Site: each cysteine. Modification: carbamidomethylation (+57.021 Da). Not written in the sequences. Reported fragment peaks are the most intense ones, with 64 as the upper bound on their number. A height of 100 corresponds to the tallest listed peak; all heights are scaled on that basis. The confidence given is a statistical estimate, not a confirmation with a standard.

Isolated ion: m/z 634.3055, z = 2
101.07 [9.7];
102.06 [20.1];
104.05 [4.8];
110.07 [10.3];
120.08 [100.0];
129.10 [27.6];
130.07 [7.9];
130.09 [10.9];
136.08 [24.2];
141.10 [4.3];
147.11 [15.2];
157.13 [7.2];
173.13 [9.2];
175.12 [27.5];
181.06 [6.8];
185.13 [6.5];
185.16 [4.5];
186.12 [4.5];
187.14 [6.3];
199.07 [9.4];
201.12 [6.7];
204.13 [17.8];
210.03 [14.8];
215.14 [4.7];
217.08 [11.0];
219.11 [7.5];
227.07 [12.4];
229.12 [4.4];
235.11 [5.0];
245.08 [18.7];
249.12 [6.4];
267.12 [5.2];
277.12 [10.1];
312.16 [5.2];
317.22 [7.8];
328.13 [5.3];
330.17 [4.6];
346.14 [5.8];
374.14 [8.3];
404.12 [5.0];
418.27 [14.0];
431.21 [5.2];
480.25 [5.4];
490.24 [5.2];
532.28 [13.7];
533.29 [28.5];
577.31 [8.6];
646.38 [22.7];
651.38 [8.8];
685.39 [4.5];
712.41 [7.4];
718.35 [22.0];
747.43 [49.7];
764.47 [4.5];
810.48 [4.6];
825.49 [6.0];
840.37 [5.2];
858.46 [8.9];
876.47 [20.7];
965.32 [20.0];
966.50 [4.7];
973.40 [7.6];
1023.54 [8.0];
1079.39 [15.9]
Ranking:
1. EDFETIDTLGK - 0.99
Formula: C55H86N12O22; Monoisotopic mass: 1266.5980 Da; Cleavages seen: 9 of 10; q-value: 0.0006; From protein: Serine/threonine-protein kinase, putative (Tb03.48O8.470, Q582V7); Location: 59-69; Precursor neutral mass: 1266.596 Da; Order not fixed by the main ion series: E1-D2
Peak labels: 147.11 (y(1)), 204.13 (y(2)), 317.22 (y(3)), 418.27 (y(4)), 533.29 (y(5)), 646.38 (y(6)), 747.43 (y(7)), 876.47 (y(8)), 1023.54 (y(9)), 245.08 (b(2)), 129.10 (y(1)-H2O), 130.09 (y(1)-NH3), 186.12 (y(2)-H2O), 858.46 (y(8)-H2O), 227.07 (b(2)-H2O), 374.14 (b(3)-H2O), 102.06 (a(1)), 217.08 (a(2)), 187.14 (internal TI-CO), 201.12 (internal ID-CO), 215.14 (internal TI), 229.12 (internal ID), 249.12 (internal FE-CO), 277.12 (internal FE), 312.16 (internal TID-H2O), 330.17 (internal TID), 431.21 (internal TIDT), 120.08 (imm(F))

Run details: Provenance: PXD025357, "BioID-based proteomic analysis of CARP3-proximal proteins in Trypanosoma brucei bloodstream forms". The analysed material came from Trypanosoma brucei. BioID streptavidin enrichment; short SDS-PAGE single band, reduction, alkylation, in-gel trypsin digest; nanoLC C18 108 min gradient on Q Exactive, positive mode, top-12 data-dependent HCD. Sample details: material: cells; time: bloodstream form. The proteins had been digested by trypsin. The instrument used was Q Exactive. Fragment m/z values are singly charged equivalents where a charge could be assigned, and as recorded otherwise.